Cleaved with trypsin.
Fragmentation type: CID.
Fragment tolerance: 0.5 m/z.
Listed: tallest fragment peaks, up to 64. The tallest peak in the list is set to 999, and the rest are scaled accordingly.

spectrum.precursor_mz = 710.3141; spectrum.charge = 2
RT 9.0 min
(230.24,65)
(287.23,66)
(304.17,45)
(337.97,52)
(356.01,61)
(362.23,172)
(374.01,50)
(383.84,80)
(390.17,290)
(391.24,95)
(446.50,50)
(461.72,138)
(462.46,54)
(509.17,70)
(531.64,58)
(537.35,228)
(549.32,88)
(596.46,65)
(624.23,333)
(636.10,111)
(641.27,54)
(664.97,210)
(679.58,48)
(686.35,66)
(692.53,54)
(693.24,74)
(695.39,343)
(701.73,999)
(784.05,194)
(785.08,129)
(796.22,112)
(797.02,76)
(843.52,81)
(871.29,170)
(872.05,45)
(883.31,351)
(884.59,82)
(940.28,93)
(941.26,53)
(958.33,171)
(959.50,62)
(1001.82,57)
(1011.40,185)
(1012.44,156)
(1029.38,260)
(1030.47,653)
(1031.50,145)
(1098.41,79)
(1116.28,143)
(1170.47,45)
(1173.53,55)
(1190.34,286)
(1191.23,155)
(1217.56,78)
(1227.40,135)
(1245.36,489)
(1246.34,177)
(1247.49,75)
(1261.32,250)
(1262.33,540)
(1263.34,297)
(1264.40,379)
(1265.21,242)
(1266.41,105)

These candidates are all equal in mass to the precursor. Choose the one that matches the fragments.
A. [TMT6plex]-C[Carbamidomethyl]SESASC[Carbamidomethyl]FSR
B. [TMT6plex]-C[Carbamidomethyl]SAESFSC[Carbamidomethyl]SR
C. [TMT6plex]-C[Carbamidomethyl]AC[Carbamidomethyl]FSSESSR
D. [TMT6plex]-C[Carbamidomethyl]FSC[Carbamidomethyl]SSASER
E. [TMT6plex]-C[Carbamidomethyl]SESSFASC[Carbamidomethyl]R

The answer is D, [TMT6plex]-C[Carbamidomethyl]FSC[Carbamidomethyl]SSASER.

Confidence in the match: 99%
Matched peaks:
304.17,y2
549.32,y5
636.10,y6
796.22,y7
883.31,y8
1030.47,y9
390.17,b1
537.35,b2
624.23,b3
871.29,b5
958.33,b6
1029.38,b7
1116.28,b8
1245.36,b9
287.23,y2-NH3
374.01,y3-NH3
940.28,b6-H2O
1011.40,b7-H2O
1098.41,b8-H2O
1227.40,b9-H2O
362.23,a1
509.17,a2
701.73,prec-H2O(2+)
941.26,b6-H2O isotope
959.50,b6 isotope
1031.50,y9 isotope
1246.34,b9 isotope